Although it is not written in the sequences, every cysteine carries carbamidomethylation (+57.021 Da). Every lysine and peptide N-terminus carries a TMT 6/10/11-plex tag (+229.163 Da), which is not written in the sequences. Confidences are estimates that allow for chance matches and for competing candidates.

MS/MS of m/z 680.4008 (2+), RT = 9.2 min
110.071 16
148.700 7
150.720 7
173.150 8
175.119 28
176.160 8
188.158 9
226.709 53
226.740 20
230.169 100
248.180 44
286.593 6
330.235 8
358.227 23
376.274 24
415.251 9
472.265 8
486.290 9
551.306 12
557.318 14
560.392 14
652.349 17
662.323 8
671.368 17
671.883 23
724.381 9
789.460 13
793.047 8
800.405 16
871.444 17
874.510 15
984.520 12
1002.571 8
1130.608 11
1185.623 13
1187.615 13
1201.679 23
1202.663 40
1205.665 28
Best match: QQANEALK
P(correct): 99%
Mods: only the fixed ones | Error: -3.9 ppm | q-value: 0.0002 | Precursor neutral mass: 1358.787 Da | Order not shown by the fragments: none
Fragment matches: 376.274 is y1+; 560.392 is y3+; 874.510 is y6+; 1002.571 is y7+; 358.227 is b1+; 486.290 is b2+; 557.318 is b3+; 671.368 is b4+; 800.405 is b5+; 871.444 is b6+; 984.520 is b7+; 330.235 is a1+; 671.883 is parent-NH3++; 230.169 is whole tag

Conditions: In terms of species, the sample is from Arabidopsis thaliana. Conditions of this sample: material: whole seedlings. The digestion used trypsin. Instrument = Q Exactive; fragmentation = HCD.